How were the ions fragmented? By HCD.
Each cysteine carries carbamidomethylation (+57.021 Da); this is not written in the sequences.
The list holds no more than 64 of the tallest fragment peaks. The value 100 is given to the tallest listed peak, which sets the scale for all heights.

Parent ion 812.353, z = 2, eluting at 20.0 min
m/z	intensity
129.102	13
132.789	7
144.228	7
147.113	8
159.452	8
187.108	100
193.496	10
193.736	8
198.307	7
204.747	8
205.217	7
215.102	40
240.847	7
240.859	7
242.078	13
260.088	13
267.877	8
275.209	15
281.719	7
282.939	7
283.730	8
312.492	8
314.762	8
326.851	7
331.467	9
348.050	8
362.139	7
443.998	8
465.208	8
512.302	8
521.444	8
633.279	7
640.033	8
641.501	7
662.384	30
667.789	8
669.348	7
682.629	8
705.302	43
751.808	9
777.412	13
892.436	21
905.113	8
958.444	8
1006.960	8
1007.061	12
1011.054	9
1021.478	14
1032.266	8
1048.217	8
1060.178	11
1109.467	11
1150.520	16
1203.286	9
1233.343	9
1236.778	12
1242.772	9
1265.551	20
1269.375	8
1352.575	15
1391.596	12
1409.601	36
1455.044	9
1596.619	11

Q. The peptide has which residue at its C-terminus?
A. K, that is, lysine.

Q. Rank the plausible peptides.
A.
1. DVGSDEEDDSGKDKK (99%)

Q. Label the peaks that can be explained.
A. 187.11 = a2, 705.30 = y13^2, 215.10 = b2, 1409.60 = y13, 662.38 = y6, 892.44 = y8, 1265.55 = y11, 1150.52 = y10, 275.21 = y2, 1352.58 = y12, 1021.48 = y9, 129.10 = y1-H2O, 260.09 = int. GSD, 777.41 = y7, 242.08 = int. GSD-H2O, 1391.60 = y13-H2O, 667.79 = y12-H2O^2, 147.11 = y1, 633.28 = y11^2

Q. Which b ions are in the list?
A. b2.